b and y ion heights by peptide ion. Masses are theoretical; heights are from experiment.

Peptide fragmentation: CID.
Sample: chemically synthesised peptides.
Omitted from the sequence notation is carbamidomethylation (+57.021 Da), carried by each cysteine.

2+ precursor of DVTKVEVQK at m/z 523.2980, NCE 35
• 215.103(120) b2+
• 275.171(50) y2+
• 316.150(90) b3+
• 365.727(100) y6++
• 374.240(200) y3+
• 416.250(999) y7++
• 444.245(50) b4+
• 450.245(20) b8++
• 465.785(440) y8++
• 503.282(250) y4+
• 543.314(90) b5+
• 602.351(669) y5+
• 672.356(140) b6+
• 730.446(310) y6+
• 771.425(110) b7+
• 831.493(460) y7+
• 899.483(130) b8+

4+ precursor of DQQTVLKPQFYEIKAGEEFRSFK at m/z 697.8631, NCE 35
• 244.093(45) b2+
• 372.151(23) b3+
• 437.907(11) y11+++
• 473.199(23) b4+
• 535.767(23) y9++
• 537.314(11) y4+
• 572.267(11) b5+
• 656.356(23) y11++
• 659.342(136) b17+++
• 674.848(34) b11++
• 684.383(91) y5+
• 685.352(57) b6+
• 702.357(11) b18+++
• 720.878(23) y12++
• 739.728(295) y18+++
• 772.751(363) y19+++
• 802.409(45) y13++
• 803.413(23) b20+++
• 806.434(999) y20+++
• 875.944(23) y14++
• 895.478(34) b15++
• 988.499(227) y16++
• 1053.031(23) b18++

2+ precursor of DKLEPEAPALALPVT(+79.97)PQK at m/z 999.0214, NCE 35
• 357.213(90) b3+
• 372.224(220) y3+
• 476.243(10) b9++
• 486.256(390) b4+
• 523.786(40) y9++
• 532.785(30) b10++
• 553.238(90) y4+
• 559.305(60) y10++
• 568.303(150) b11++
• 583.309(60) b5+
• 607.831(50) y11++
• 643.349(60) y12++
• 652.307(120) y5+
• 673.372(260) b13++
• 707.871(130) y13++
• 712.351(200) b6+
• 722.906(60) b14++
• 749.359(949) y6+
• 756.397(220) y14++
• 783.388(559) b7+
• 813.413(60) b15++
• 862.443(350) y7+
• 877.460(110) y16++
• 880.441(40) b8+
• 925.969(60) b17++
• 933.481(320) y8+
• 941.508(539) y17++
• 951.478(230) b9+
• 1046.565(100) y9+
• 1064.562(210) b10+
• 1117.602(250) y10+
• 1135.599(260) b11+
• 1214.654(849) y11+
• 1248.683(999) b12+
• 1285.692(200) y12+
• 1345.736(10) b13+
• 1414.734(220) y13+
• 1444.805(130) b14+
• 1511.787(969) y14+
• 1625.819(30) b15+
• 1640.829(40) y15+
• 1722.871(10) b16+
• 1753.914(40) y16+

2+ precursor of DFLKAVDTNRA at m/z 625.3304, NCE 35
• 246.156(30) y2+
• 263.103(480) b2+
• 360.199(40) y3+
• 376.187(350) b3+
• 395.211(20) b7++
• 437.741(569) y8++
• 461.247(999) y4+
• 494.283(380) y9++
• 504.282(150) b4+
• 567.817(769) y10++
• 575.319(430) b5+
• 576.274(809) y5+
• 580.807(400) b10++

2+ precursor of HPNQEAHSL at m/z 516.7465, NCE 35
• 219.134(80) y2+
• 235.119(420) b2+
• 339.154(30) b6++
• 349.162(10) b3+
• 356.193(90) y3+
• 399.691(130) y7++
• 407.683(689) b7++
• 427.230(140) y4+
• 448.217(999) y8++
• 451.199(789) b8++
• 477.220(130) b4+
• 556.273(20) y5+
• 606.263(170) b5+
• 677.300(210) b6+
• 684.331(90) y6+
• 798.374(460) y7+
• 814.359(130) b7+
• 895.427(240) y8+

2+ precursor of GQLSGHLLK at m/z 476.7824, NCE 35
• 147.113(40) y1+
• 186.087(519) b2+
• 260.197(100) y2+
• 299.171(180) b3+
• 347.188(20) b7++
• 373.281(70) y3+
• 384.242(220) y7++
• 386.203(60) b4+
• 443.225(20) b5+
• 448.272(30) y8++
• 510.340(50) y4+
• 567.361(250) y5+
• 580.284(50) b6+
• 654.393(939) y6+
• 693.368(140) b7+
• 767.477(999) y7+
• 806.452(280) b8+

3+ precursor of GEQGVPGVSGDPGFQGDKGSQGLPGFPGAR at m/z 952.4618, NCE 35
• 471.220(90) b5+
• 701.373(30) y7+
• 724.362(20) b8+
• 936.971(120) y19++
• 983.443(20) b11+
• 1022.995(20) y21++
• 1066.511(60) y22++
• 1078.006(20) b23++
• 1144.556(10) y24++
• 1193.083(999) y25++
• 1271.686(20) y13+
• 1872.935(10) y19+

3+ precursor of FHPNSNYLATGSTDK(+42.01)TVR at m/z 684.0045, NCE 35
• 273.174(20) y4++
• 274.187(190) y2+
• 285.135(629) b2+
• 330.687(30) y5++
• 349.156(40) b6++
• 375.235(470) y3+
• 381.211(140) y6++
• 382.187(60) b3+
• 424.727(90) y7++
• 430.688(300) b7++
• 453.238(150) y8++
• 487.230(589) b8++
• 496.230(190) b4+
• 503.762(529) y9++
• 522.749(809) b9++
• 539.280(470) y10++
• 545.341(340) y4+
• 573.272(759) b10++
• 583.262(180) b5+
• 595.822(120) y11++
• 601.783(739) b11++
• 645.299(629) b12++
• 660.367(989) y5+
• 677.354(60) y12++
• 695.823(90) b13++
• 697.305(50) b6+
• 734.376(70) y13++
• 753.336(290) b14++
• 761.415(649) y6+
• 777.892(100) y14++
• 834.913(20) y15++
• 838.389(639) b15++
• 848.447(879) y7+
• 860.369(549) b7+
• 883.439(330) y16++
• 888.913(619) b16++
• 905.469(999) y8+
• 938.447(400) b17++
• 951.969(150) y17++
• 973.453(480) b8+
• 1006.516(500) y9+
• 1044.490(609) b9+
• 1077.553(260) y10+
• 1145.537(160) b10+
• 1190.638(20) y11+
• 1202.559(110) b11+
• 1289.591(20) b12+
• 1390.639(10) b13+